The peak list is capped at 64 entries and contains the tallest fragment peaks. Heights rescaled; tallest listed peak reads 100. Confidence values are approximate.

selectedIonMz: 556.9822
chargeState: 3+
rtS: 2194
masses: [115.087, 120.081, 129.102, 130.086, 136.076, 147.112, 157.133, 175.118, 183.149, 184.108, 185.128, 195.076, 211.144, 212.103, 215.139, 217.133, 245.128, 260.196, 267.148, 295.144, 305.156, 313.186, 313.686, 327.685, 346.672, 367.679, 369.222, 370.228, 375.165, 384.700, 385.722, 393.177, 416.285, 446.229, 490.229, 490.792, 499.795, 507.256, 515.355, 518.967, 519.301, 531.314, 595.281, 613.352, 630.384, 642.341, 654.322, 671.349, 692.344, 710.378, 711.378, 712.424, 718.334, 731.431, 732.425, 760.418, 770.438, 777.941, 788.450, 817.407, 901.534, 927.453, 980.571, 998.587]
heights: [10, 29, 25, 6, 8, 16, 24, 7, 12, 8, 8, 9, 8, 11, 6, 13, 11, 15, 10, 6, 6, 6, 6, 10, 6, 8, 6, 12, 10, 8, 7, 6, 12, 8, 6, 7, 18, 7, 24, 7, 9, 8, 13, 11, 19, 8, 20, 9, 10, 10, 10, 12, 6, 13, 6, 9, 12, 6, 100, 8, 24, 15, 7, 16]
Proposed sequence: NPSKPFPLGTDVGVLK
Probability correct: 0.99
Not ruled out: -
Precursor mass error: +0.1 ppm | Bond coverage: 11 of 15 | Protein: Coatomer subunit delta (NEZAVI_LOCUS6354, A0A9P0MI55) | Order taken from the database: S3-F6, G13-V14
Assignments: imm F = 120.081 | y1-H2O = 129.102 | y1-NH3 = 130.086 | y1 = 147.112 | int(PL-CO) = 183.149 | a2 = 184.108 | b2-NH3 = 195.076 | int(PL) = 211.144 | b2 = 212.103 | int(PF-CO) = 217.133 | int(PF) = 245.128 | y2 = 260.196 | int(PSK) = 313.186 | y8-H2O²⁺ = 385.722 | y4 = 416.285 | y10-H2O²⁺ = 490.792 | y10²⁺ = 499.795 | b5-NH3 = 507.256 | y5 = 515.355 | y15³⁺ = 518.967 | y15³⁺ iso1 = 519.301 | y6-NH3 = 613.352 | y6 = 630.384 | b6-NH3 = 654.322 | b6 = 671.349 | y7 = 731.431 | y8-H2O = 770.438 | y15²⁺ = 777.941 | y8 = 788.450 | y9 = 901.534 | y10-H2O = 980.571 | y10 = 998.587

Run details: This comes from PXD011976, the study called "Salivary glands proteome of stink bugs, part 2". Species sampled: Nezara viridula. Experimental condition: material: salivary glands; sex and stage: mature female; extract: soluble protein extract, trypsin digest. Protein cleavage by trypsin. Recorded on Q Exactive Plus.